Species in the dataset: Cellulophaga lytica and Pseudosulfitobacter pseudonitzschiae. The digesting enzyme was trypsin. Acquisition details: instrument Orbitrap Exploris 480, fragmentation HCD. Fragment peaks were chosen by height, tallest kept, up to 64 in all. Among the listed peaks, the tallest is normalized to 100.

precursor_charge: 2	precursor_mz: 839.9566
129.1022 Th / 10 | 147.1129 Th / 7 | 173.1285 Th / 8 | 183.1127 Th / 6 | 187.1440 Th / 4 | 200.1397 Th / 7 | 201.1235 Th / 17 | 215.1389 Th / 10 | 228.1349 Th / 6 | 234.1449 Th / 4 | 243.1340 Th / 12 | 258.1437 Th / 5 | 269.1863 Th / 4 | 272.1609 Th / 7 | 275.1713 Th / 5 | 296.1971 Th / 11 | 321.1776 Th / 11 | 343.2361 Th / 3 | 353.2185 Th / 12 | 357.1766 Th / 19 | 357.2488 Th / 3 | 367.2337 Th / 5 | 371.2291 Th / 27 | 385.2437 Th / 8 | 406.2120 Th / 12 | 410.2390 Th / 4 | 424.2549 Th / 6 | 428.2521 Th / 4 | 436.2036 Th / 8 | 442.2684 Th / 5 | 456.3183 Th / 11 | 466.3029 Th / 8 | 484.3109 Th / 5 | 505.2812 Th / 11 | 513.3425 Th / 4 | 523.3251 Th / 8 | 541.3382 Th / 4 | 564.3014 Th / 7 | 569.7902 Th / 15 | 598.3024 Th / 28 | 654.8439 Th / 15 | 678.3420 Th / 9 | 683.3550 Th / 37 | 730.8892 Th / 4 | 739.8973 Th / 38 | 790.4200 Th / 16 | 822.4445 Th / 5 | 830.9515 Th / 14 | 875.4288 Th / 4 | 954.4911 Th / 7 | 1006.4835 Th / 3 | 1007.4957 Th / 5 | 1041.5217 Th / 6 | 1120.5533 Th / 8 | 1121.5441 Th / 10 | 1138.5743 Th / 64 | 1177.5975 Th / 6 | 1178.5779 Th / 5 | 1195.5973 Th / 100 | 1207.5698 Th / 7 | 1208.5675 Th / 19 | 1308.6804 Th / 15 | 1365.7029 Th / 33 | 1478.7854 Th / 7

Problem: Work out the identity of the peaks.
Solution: y1 +K (147.11); y2 +S (234.14); y3 +S (321.18); y4 +D (436.20); y5 +K (564.30); y6 +N (678.34); y8 +IY (954.49); y9 +S (1041.52); y10 +P (1138.57); y10++ (569.79); y11 +G (1195.60); y11++ (598.30); y12 +L (1308.68); y12++ (654.84); y13 +G (1365.70); y13++ (683.36); y14 +I (1478.79); y14++ (739.90); y15++ +T (790.42); b2 +VT (201.12); b4 +IG (371.23); b5 +L (484.31); b6 +G (541.34); y1-H2O (129.10); y10-NH3 (1121.54); y11-NH3 (1178.58); y14-H2O++ (730.89); b2-H2O (183.11); b3-H2O (296.20); b4-H2O (353.22); b5-H2O (466.30); b6-H2O (523.33); a2 (173.13); a4 (343.24); a5 (456.32); a6 (513.34); p-H2O++ (830.95); internal TI-CO (187.14); internal TI (215.14); internal GLG (228.13); internal TIG (272.16); internal TIGL (385.24)

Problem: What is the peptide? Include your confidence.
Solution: VTIGLGPSIYNKDSSK (firm, 99%)
Another precursor seems to contribute: IENLSNSDDAIVMQK/2 at m/z 838.91, with b2 (243.13); y2 (275.17); b3 (357.18); y3 (406.21); y4 (505.28); y9 (1006.48); y11 (1207.57)